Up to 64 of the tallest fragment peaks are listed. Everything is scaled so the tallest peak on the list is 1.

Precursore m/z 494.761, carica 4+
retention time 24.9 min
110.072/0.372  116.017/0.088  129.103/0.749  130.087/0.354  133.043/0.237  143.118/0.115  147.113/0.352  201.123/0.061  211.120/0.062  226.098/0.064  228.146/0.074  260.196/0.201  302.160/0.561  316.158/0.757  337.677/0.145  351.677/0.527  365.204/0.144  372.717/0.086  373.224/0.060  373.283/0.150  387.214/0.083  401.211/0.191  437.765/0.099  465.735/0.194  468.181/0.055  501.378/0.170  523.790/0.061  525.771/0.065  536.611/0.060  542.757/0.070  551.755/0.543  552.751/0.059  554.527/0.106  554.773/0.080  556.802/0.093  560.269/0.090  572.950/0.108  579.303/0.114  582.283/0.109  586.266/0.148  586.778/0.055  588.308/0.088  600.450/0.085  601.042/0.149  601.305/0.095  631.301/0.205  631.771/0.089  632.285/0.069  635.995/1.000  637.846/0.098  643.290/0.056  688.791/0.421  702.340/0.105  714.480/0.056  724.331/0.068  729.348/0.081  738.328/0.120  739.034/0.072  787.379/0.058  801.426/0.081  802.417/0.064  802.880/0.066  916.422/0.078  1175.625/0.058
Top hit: ARHEHAVEGDC[+57.0215]NVKLLK, probability 0.99
Molecular formula: C83H138N28O26S
Calculated monoisotopic mass: 1975.0058 Da
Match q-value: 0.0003
From protein: Alpha-2-HS-glycoprotein (AHSG, A0A6J0V3W9)
Protein positions: 105-121
Measured neutral mass: 1975.015 Da
Residues whose order the peaks leave open: A1-R2, E4-H5, G9-D10
Annotated peaks: imm H at 110.07, y1-H2O at 129.10, y1-NH3 at 130.09, imm C(cam) at 133.04, y1 at 147.11, b2-NH3 at 211.12, b2 at 228.15, y2 at 260.20, b5 2+ at 316.16, b6 2+ at 351.68, b3 at 365.20, y3 at 373.28, b7 2+ at 401.21, y7 2+ at 437.77, b8 2+ at 465.74, y4 at 501.38, y9 2+ at 523.79, b10-H2O 2+ at 542.76, b10 2+ at 551.76, internal-RHEH at 560.27, b15 3+ at 572.95, y10-H2O 2+ at 579.30, y10 2+ at 588.31, y5 at 600.45, b5 at 631.30, b11 2+ at 631.77, y11 2+ at 637.85, b12 2+ at 688.79, b6 at 702.34, y6 at 714.48, b13 2+ at 738.33, b7 at 801.43, y10 at 1175.63

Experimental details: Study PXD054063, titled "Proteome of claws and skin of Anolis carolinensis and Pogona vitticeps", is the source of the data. Species in the dataset: Anolis carolinensis and Pogona vitticeps. The sample: material: back skin. Proteolysis was carried out with trypsin. The mass spectrometer used was Orbitrap Exploris 480, with HCD as the fragmentation method.